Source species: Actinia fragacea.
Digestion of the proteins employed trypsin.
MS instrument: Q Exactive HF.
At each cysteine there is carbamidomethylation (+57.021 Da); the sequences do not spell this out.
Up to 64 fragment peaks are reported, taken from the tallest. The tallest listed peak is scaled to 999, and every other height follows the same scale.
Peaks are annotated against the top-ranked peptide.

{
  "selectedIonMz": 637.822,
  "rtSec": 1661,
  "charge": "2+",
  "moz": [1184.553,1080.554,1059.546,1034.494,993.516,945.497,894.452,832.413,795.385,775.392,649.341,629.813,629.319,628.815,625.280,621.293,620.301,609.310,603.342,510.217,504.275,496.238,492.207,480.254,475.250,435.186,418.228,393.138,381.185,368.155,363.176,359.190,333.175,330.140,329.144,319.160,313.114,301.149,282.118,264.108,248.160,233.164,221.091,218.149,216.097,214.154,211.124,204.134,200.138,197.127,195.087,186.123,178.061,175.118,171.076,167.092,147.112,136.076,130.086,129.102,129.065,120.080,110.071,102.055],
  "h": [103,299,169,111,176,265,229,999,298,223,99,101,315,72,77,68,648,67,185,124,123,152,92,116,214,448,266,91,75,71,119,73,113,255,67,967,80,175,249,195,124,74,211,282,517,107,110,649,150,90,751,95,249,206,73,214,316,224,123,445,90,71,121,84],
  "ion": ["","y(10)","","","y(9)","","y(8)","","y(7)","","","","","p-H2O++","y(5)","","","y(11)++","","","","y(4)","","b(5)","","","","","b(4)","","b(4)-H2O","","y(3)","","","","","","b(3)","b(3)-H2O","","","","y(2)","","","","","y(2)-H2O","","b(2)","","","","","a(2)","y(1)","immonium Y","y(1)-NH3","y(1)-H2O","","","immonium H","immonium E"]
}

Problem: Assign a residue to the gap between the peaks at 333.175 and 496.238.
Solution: For a gap of 163.063, the match is tyrosine (Y), with residue mass 163.063.

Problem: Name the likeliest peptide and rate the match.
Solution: GHSVVGIEYDAK - 0.99
Another precursor seems to contribute: TNNLGGDVTVER (2+, m/z 637.82): 175.118 is y(1), 216.097 is b(2), 330.140 is b(3), 504.275 is y(4), 603.342 is y(5), 775.392 is y(7), 832.413 is y(8), 945.497 is y(9)